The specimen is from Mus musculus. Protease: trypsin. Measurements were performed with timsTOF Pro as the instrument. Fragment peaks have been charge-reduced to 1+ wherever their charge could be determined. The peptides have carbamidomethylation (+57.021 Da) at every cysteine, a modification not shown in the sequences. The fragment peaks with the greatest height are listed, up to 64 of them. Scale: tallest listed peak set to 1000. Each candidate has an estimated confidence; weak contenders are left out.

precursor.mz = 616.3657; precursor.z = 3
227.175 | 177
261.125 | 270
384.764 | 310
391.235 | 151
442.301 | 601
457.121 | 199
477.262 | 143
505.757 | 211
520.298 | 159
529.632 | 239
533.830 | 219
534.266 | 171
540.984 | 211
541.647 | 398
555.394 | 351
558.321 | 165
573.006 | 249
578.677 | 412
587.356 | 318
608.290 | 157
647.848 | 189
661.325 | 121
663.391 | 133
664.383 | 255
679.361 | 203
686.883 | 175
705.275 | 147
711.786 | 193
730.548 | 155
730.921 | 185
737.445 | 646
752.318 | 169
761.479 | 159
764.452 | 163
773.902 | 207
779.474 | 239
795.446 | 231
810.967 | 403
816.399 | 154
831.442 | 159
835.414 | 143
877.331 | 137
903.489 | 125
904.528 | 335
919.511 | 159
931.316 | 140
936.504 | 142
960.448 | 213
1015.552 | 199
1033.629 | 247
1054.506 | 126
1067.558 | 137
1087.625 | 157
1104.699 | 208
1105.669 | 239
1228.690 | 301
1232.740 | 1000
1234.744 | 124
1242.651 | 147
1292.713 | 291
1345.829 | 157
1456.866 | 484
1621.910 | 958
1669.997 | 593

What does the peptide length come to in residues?
Peptide length = 16 residues.

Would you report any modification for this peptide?
Yes, it is modified: oxidation on M3.

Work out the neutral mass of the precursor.
Neutral mass = 3 × (m/z − 1.00728) = 1846.075 Da.

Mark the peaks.
442.301: y_4
555.394: y_5 +I
1033.629: y_9
1104.699: y_10 +A
1232.740: y_11 +Q
1345.829: y_12 +L
737.445: y_13 2+ +Q
810.967: y_14 2+ +M[Oxidation]
578.677: y_15 3+ +L
227.175: b_2 +IL
1292.713: b_11
1456.866: y_13-NH3

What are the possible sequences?
  ILM[Oxidation]QLQADILHIPVVK [very strong]